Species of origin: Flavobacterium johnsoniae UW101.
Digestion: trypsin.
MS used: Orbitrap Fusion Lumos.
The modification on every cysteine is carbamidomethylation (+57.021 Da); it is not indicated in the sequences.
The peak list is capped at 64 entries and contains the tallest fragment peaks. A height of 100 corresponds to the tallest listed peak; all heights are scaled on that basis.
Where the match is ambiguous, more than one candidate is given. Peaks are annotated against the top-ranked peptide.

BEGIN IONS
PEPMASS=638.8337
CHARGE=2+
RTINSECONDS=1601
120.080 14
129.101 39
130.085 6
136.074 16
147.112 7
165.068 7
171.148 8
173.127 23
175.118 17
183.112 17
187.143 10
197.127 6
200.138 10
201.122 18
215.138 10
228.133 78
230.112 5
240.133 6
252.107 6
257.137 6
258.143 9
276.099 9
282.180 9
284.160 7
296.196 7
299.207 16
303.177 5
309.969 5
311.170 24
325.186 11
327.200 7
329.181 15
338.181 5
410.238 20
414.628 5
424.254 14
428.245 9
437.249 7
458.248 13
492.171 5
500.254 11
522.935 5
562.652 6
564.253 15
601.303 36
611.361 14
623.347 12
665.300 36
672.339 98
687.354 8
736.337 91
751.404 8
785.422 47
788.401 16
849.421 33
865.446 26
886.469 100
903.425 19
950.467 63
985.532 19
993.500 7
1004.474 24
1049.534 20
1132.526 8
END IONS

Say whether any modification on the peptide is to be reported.
Yes, the peptide bears oxidation on M10.

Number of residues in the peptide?
13 residues in total.

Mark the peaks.
175.118 -> y1 +R, 303.177 -> y3 +AG, 564.253 -> y5 +NM(ox), 665.300 -> y6 +T, 736.337 -> y7 +A, 849.421 -> y8 +I, 950.467 -> y9 +T, 1049.534 -> y10 +V, 228.133 -> b3 +AGV, 327.200 -> b4 +V, 428.245 -> b5 +T, 500.254 -> y5-CH4SO, 601.303 -> y6-CH4SO, 672.339 -> y7-CH4SO, 785.422 -> y8-CH4SO, 886.469 -> y9-CH4SO, 985.532 -> y10-CH4SO, 410.238 -> b5-H2O, 200.138 -> a3, 299.207 -> a4, 276.099 -> int M(ox)AG

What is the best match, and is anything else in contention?
AGVVTIATNM(ox)AGR
Match confidence: secure